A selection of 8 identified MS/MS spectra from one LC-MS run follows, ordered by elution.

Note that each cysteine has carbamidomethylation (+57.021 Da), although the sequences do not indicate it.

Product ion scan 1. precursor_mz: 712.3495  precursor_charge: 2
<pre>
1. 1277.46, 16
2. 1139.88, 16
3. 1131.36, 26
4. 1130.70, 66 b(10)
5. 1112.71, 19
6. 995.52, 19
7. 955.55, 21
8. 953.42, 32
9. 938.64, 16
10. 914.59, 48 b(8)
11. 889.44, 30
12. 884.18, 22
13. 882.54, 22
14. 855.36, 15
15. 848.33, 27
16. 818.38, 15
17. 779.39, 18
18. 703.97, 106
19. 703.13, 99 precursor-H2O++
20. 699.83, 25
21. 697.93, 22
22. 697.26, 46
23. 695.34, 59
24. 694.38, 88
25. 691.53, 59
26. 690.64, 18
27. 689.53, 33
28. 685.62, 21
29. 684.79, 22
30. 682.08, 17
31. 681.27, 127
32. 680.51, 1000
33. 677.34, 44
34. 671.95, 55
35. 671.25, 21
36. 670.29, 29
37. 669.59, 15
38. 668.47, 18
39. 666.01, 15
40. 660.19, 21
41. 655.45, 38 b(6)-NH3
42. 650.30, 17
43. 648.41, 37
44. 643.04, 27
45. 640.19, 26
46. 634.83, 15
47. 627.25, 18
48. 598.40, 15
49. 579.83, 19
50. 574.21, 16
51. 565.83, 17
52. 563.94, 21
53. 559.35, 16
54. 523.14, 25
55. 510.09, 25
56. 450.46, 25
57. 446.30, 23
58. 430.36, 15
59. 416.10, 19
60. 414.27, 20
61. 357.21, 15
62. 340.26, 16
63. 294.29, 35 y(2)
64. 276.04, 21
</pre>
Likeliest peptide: ASRDELLESEM[Oxidation]K - 0.98
Backbone bonds with an ion: 2 of 11
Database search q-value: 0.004
Measured neutral mass: 1422.684 Da
Order not fixed by the main ion series: A1-E8, S9-E10, M11-K12

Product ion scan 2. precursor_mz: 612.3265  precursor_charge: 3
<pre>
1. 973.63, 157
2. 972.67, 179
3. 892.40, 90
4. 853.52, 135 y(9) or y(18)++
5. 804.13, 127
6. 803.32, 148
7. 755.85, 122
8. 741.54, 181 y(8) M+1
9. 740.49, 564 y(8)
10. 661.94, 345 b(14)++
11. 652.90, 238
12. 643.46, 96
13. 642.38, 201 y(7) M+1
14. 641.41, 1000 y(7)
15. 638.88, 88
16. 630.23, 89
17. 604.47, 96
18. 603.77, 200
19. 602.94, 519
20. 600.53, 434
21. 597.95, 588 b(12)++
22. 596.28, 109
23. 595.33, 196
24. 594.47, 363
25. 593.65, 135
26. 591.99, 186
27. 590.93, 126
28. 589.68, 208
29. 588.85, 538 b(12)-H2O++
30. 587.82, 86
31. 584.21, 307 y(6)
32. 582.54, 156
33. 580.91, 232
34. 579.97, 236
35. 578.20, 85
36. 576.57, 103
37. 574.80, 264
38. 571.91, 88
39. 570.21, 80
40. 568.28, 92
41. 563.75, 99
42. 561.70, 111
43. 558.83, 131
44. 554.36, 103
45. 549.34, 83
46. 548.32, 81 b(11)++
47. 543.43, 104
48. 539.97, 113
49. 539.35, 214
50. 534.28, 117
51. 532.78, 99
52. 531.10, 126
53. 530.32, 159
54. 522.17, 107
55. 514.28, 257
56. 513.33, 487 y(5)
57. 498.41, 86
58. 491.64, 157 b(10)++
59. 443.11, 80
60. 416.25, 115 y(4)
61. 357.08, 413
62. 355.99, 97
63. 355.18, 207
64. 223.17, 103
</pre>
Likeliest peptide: EAKDHGEGGTLVGAPLAGR - 0.90
Backbone bonds with an ion: 6 of 18
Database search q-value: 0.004
Measured neutral mass: 1833.958 Da
Order not fixed by the main ion series: E1-T10, L16-R19

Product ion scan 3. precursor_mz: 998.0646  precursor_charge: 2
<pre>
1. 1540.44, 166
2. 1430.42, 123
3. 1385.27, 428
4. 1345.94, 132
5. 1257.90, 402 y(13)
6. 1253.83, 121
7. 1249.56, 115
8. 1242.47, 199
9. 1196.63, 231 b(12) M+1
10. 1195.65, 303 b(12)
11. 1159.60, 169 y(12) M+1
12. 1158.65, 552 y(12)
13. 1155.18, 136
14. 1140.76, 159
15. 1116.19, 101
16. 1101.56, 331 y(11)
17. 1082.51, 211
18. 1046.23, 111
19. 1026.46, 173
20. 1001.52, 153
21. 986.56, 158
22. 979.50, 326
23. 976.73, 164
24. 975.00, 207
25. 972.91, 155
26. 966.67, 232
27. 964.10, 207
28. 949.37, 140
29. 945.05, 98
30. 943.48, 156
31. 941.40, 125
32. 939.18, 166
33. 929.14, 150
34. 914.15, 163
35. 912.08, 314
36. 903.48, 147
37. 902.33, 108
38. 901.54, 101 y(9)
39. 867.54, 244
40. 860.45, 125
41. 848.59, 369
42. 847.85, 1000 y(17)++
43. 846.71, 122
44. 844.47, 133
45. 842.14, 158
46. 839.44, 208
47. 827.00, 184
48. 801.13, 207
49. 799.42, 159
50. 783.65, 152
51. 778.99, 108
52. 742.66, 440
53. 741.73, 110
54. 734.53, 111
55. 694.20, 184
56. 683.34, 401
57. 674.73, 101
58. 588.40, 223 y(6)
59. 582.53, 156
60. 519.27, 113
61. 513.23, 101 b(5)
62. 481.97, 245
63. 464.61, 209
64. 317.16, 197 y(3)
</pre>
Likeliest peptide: GLMPNPKVGTVTPDVATAVK - 0.98
Backbone bonds with an ion: 9 of 19
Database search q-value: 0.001
Measured neutral mass: 1994.115 Da
Order not fixed by the main ion series: G1-M3, P4-N5, P6-K7, T10-V11, P13-D14, V15-T17, A18-K20

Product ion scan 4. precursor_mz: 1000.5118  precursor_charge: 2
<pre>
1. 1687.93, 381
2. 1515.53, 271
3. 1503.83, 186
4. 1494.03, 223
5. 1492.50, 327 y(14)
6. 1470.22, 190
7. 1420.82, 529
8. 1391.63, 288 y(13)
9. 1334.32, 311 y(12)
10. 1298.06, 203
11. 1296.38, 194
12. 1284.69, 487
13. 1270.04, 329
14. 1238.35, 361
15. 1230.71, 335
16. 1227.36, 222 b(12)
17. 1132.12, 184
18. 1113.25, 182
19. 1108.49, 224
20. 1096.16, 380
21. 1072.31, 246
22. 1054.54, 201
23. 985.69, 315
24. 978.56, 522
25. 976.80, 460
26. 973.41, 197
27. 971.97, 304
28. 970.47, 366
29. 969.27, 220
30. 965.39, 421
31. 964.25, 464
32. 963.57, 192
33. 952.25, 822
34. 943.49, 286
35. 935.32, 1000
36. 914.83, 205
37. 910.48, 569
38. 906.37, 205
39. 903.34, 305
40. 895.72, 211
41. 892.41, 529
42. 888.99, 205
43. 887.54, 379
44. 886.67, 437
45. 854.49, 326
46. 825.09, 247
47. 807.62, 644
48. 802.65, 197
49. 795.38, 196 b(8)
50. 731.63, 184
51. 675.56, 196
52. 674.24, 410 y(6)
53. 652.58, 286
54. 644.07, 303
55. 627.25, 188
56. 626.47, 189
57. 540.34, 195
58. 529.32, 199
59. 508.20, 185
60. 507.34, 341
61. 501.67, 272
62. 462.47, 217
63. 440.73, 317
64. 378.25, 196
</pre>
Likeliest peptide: LHGISTGEVAM[Oxidation]DVPTMVAR - 0.90
Backbone bonds with an ion: 6 of 18
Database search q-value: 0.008
Measured neutral mass: 1999.009 Da
Order not fixed by the main ion series: L1-S5, V9-D12, P14-R19

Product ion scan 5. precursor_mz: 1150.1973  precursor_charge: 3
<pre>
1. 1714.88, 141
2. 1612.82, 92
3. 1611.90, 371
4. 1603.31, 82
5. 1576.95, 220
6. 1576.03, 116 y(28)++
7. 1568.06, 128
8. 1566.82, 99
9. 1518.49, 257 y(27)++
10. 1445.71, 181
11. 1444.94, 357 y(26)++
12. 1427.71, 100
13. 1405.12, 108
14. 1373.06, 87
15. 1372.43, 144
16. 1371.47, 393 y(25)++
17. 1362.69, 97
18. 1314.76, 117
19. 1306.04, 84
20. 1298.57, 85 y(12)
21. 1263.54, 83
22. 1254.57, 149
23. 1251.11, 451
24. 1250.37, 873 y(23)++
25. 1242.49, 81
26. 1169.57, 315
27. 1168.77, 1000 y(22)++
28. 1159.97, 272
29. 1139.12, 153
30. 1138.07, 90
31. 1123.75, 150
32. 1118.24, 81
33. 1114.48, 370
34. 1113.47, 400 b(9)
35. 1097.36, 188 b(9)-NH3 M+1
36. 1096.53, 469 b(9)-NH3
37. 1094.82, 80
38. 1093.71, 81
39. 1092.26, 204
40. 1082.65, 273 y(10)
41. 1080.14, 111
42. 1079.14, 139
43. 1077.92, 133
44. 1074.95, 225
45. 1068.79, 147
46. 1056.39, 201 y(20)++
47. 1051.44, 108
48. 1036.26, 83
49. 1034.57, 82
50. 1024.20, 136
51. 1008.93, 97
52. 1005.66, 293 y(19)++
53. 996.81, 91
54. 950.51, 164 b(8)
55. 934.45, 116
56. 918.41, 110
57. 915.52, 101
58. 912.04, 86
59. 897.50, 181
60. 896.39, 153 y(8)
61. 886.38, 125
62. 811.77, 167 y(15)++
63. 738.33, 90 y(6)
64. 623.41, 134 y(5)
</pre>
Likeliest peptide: NLADFM[Oxidation]NQYPQTSTTVEGHTDSVGTDAYNQK - 0.99
Backbone bonds with an ion: 14 of 30
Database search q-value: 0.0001
Measured neutral mass: 3447.570 Da
Order not fixed by the main ion series: N1-A3, N7-Q8, P10-Q11, S13-V16, E17-H19, T20-D21, S22-V23, G24-T25, A27-K31

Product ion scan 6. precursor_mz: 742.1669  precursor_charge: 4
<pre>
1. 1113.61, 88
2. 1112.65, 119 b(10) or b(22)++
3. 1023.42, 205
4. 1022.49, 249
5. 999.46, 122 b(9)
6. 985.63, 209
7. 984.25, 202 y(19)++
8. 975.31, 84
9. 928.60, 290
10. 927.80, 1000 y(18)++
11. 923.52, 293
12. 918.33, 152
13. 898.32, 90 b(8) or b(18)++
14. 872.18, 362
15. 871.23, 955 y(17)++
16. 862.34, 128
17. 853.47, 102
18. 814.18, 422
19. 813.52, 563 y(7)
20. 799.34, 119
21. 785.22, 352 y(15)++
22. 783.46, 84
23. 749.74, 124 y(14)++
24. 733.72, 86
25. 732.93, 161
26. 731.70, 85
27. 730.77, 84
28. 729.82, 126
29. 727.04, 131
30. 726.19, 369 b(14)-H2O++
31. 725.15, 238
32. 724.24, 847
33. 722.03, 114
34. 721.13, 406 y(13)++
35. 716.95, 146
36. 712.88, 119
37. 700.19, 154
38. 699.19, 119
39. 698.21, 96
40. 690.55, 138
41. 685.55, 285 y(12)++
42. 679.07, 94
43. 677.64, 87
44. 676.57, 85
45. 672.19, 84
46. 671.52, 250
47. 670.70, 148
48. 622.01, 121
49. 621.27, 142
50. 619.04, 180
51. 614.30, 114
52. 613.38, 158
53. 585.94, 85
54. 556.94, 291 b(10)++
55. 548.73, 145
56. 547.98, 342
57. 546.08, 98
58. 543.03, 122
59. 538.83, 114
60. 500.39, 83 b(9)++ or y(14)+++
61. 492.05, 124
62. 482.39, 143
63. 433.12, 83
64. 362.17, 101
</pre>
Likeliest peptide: VVLNKENTTIIDGAGAQADIEARVAQIR - 0.90
Backbone bonds with an ion: 8 of 27
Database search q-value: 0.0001
Measured neutral mass: 2964.638 Da
Order not fixed by the main ion series: V1-T9, D12-G13, Q17-E21, A22-R28

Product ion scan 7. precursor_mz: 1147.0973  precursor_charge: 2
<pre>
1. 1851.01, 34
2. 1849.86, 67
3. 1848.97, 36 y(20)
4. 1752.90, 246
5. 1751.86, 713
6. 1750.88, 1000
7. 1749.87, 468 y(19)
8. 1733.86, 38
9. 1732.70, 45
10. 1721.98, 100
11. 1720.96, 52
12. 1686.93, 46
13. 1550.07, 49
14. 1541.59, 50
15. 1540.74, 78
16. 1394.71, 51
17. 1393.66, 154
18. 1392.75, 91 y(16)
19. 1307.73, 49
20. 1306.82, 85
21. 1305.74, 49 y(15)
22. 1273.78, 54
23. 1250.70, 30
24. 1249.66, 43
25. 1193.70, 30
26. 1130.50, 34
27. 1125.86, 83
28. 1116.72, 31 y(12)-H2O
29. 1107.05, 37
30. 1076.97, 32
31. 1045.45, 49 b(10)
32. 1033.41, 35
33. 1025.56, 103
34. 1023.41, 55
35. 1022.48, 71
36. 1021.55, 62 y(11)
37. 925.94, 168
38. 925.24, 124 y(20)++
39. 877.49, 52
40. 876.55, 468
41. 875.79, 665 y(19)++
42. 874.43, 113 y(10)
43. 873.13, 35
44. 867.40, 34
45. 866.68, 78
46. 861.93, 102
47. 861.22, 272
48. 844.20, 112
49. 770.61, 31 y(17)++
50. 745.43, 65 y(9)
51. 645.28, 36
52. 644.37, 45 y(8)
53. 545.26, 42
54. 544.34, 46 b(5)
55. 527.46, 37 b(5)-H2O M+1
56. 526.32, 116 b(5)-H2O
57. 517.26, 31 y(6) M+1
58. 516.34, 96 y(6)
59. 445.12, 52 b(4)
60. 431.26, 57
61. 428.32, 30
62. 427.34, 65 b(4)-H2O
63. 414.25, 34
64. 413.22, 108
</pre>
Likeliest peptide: MLSIVPLM[Oxidation]SGGGLFETGAGGSAPK - 0.90
Backbone bonds with an ion: 11 of 23
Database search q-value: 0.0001
Measured neutral mass: 2292.180 Da
Order not fixed by the main ion series: M1-I4, P6-L7, G11-L13, G17-A18, G19-K24

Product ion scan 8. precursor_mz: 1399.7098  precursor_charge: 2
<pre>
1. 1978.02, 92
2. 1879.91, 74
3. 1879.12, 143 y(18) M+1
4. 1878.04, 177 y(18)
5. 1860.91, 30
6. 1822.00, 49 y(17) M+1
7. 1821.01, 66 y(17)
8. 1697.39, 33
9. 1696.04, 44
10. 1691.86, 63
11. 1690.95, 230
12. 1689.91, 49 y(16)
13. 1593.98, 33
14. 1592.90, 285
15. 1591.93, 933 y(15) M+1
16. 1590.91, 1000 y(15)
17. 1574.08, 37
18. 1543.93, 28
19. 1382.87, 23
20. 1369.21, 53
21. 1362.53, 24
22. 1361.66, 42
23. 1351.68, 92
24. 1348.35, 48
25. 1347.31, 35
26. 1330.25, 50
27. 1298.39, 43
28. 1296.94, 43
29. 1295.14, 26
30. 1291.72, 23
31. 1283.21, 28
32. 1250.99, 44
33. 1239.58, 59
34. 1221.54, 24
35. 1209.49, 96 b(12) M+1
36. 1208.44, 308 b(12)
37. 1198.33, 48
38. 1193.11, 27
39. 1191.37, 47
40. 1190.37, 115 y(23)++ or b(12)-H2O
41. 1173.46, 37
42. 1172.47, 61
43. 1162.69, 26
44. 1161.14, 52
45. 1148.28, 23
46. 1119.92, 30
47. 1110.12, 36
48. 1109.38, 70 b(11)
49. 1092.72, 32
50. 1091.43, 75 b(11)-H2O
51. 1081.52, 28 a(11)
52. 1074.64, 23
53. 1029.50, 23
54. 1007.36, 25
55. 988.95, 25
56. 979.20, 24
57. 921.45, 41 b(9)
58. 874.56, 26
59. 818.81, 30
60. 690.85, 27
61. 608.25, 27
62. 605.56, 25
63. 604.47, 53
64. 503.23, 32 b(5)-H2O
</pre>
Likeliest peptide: DSGCTVSDVGMVPTPVLYYAANILAGK - 0.90
Backbone bonds with an ion: 4 of 26
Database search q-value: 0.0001
Measured neutral mass: 2797.405 Da
Order not fixed by the main ion series: D1-V9, P13-K27

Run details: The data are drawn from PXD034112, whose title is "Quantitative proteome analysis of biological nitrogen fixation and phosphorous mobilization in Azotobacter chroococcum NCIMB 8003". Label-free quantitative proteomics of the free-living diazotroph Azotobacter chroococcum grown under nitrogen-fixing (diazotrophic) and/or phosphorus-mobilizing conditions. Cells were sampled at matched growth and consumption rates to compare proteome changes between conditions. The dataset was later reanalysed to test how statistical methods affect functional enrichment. Sample conditions: organism: Azotobacter chroococcum; strain: NCIMB 8003; material: cells. The protein sample was treated with trypsin for digestion. These are CID spectra acquired on Orbitrap Fusion. Expect fragment mass errors of up to 0.5 m/z.